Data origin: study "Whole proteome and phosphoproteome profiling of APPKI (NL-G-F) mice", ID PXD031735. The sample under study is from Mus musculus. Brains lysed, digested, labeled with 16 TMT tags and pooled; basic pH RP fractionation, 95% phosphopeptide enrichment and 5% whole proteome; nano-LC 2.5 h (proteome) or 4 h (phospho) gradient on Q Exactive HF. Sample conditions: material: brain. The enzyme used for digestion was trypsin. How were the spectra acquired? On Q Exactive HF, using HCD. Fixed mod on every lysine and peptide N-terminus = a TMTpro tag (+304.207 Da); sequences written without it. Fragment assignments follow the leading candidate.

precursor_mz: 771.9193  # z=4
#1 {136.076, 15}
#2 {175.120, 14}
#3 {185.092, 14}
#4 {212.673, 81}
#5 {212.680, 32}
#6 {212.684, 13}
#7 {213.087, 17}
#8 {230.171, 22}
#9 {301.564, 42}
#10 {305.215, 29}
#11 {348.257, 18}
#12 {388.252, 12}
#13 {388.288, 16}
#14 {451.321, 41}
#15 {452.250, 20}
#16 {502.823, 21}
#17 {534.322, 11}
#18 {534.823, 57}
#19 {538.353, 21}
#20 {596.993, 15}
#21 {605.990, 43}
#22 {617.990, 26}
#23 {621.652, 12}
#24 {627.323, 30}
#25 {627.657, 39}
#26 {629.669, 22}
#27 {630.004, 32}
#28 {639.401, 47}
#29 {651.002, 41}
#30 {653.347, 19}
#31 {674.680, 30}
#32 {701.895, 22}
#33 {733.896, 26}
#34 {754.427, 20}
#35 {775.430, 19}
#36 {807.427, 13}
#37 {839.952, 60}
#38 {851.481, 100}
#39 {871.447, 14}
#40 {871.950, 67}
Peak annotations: y1 +K = 451.321; y2 +S = 538.353; y3 +T = 639.401; y4 +D = 754.427; y5 +P = 851.481; y14+++ = 621.652; b1 +M[+15.9949] = 452.250; b4++ +PSK = 534.823; b8++ = 733.896; b9++ +F = 807.427; b10++ +E = 871.950; b11+++ +H = 627.323; b12+++ +A = 651.002; b13+++ +A = 674.680; internal-PS = 185.092; internal-PD = 213.087; intact tag = 305.215; b11+++ 13C = 627.657
Possible identities:
- M[+15.9949]PSKPGEDFEHAALVPDTSK (confident, 99%)
Elemental formula: C118[13C]21H221N27[15N]6O42S
Calculated monoisotopic mass: 3083.6419 Da
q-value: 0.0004
Precursor neutral mass: 3083.648 Da